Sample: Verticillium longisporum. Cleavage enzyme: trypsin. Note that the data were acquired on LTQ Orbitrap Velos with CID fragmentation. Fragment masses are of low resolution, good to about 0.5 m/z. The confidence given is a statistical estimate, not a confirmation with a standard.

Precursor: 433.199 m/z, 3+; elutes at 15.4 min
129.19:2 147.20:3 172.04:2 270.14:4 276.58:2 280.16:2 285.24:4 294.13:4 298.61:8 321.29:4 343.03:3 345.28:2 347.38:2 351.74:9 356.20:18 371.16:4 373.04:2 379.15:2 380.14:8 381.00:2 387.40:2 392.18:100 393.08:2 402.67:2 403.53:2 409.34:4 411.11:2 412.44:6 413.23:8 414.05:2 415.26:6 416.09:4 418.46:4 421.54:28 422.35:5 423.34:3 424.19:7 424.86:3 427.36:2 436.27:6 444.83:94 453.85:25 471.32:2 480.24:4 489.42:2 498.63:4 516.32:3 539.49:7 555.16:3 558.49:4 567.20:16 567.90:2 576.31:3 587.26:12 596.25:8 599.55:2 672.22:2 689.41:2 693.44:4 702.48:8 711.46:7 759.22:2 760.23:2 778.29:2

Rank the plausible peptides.
KNGESADGFAC[+71.0371]K
Estimated probability: 0.90

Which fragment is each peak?
147.20 -> y1, 321.29 -> y2, 539.49 -> y4, 596.25 -> y5, 711.46 -> y6, 356.20 -> y6++, 516.32 -> b5, 587.26 -> b6, 702.48 -> b7, 351.74 -> b7++, 380.14 -> b8++, 453.85 -> b9++, 489.42 -> b10++, 444.83 -> b9-H2O++, 567.20 -> b11-H2O++

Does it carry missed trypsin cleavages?
Cleavage did not occur after K1; the total is 1.